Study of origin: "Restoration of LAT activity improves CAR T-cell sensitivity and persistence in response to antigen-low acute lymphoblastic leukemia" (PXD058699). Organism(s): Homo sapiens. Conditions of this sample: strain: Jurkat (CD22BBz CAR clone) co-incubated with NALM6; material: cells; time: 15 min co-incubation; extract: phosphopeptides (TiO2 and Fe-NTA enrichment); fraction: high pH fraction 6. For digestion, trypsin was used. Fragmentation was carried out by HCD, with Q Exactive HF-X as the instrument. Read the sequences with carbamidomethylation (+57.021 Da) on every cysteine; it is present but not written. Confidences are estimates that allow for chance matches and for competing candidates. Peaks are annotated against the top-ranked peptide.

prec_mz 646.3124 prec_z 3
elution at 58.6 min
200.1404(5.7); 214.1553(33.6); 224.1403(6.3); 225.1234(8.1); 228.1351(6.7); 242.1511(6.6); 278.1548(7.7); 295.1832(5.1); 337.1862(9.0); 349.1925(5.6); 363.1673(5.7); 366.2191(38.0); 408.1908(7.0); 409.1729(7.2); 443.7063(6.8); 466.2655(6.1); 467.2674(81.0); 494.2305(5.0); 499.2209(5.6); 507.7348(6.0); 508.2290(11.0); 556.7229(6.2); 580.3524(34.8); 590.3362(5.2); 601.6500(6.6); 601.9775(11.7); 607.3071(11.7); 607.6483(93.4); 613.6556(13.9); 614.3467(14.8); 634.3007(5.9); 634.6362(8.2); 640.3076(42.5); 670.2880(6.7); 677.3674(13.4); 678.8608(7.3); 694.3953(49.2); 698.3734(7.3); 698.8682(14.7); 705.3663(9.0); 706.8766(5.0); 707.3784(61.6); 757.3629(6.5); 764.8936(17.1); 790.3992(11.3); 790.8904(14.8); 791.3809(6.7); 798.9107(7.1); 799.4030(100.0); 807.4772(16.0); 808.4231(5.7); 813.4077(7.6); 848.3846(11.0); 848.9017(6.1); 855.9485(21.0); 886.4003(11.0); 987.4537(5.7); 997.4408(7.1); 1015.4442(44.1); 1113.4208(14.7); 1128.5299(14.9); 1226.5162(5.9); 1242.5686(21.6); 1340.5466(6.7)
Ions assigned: 295.1832 is y2 +NR(+6.02), 366.2191 is y3 +A, 467.2674 is y4 +T, 580.3524 is y5 +L, 694.3953 is y6 +N, 807.4772 is y7 +L, 614.3467 is y10(2+) +R(+6.02)EE, 678.8608 is y11(2+) +E, 707.3784 is y12(2+) +G, 764.8936 is y13(2+) +D, 848.3846 is y14(2+) +S(+79.97), 242.1511 is b2 +QI, 278.1548 is y2-NH3, 349.1925 is y3-NH3, 677.3674 is y6-NH3, 698.3734 is y12-H2O(2+), 698.8682 is y12-NH3(2+), 799.4030 is y14-H3PO4(2+), 855.9485 is y15-H3PO4(2+), 224.1403 is b2-H2O, 225.1234 is b2-NH3, 1113.4208 is b9-NH3, 556.7229 is b9-H2O(2+), 1226.5162 is b10-NH3, 1340.5466 is b11-NH3, 670.2880 is b11-H2O(2+), 214.1553 is a2, 613.6556 is precursor-H3PO4(3+), 640.3076 is precursor-H2O(3+), 200.1404 is int(LN-CO), 228.1351 is int(LN)
Sequences that fit:
- QIS(+79.97)DGER(+6.02)EELNLTANR(+6.02) [high, 99%]
Modified residues: phosphorylation on S3, a heavy SILAC label on R7 and a heavy SILAC label on R16 | Formula: C62[13C]12H126N25O33P | Explained intensity: 63% | Cleavages seen: 11 of 15 | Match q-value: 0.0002 | From protein: BAG family molecular chaperone regulator 2 (BAG2, O95816) | Residues: 71-86 | Observed mass: 1935.915 Da